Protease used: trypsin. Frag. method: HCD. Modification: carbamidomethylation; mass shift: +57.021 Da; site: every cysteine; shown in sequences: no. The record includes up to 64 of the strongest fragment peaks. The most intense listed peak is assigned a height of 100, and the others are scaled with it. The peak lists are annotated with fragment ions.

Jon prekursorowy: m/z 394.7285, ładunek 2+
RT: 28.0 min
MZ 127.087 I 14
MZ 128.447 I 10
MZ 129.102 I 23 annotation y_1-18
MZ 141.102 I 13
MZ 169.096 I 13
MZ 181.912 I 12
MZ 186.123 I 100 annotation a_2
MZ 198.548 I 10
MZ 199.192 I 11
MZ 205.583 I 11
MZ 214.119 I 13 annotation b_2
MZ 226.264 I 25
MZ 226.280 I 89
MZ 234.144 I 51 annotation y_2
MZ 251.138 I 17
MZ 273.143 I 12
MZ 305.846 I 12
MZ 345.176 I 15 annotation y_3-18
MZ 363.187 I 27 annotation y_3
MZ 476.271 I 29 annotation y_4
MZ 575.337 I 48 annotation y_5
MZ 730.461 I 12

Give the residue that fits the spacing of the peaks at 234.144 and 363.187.
Spacing 129.043 -> glutamate (E), residue mass 129.043.

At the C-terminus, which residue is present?
Lysine, i.e. K.

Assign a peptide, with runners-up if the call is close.
NVVLESK
Confidence: 0.99